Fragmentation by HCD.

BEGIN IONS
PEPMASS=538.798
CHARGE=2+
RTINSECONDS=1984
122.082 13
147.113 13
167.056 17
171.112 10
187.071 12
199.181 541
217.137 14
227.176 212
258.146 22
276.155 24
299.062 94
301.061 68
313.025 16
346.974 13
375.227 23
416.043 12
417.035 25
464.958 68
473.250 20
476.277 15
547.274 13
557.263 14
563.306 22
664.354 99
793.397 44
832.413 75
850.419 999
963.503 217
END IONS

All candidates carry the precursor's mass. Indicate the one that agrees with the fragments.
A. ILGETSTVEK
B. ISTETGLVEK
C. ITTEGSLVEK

A (ILGETSTVEK).

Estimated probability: 99%
Interpreted peaks:
mz,ion
147.113,y1
171.112,internal-LG
187.071,internal-GE
199.181,a2
227.176,b2
258.146,y2-H2O
276.155,y2
375.227,y3
473.250,y9-H2O++
476.277,y4
563.306,y5
664.354,y6
793.397,y7
832.413,y8-H2O
850.419,y8
963.503,y9